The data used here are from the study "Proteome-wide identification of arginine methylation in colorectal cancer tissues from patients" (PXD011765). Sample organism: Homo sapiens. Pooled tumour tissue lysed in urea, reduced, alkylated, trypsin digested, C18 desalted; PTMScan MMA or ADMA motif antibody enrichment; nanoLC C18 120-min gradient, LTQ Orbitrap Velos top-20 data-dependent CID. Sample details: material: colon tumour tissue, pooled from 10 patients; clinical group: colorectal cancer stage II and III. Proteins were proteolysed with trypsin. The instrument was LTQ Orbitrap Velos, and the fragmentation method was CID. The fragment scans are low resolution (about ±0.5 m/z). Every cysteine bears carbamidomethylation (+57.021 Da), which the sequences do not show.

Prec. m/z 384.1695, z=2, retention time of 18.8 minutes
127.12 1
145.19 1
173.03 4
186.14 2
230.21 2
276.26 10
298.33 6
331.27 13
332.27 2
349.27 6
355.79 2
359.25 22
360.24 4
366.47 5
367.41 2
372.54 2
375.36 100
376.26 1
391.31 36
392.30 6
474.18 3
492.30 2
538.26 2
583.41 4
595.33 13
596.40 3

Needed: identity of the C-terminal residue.
R (arginine).

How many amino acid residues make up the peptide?
It has 7 residues.

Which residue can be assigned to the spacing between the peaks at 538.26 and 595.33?
The match is glycine (G): gap 57.07, residue mass 57.02.

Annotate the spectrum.
276.26,y2 +SR[+14.0157]
391.31,y3 +D
538.26,y4 +F
595.33,y5 +G
298.33,y5(2+)
173.03,b2 +GD
492.30,b5 +GFD
359.25,b4-18
474.18,b5-18
145.19,a2
349.27,a4
375.36,p-18(2+)
392.30,y3 13C
596.40,y5 13C

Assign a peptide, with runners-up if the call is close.
GDGFDSR[+14.0157] 0.98

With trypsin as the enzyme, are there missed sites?
None were missed.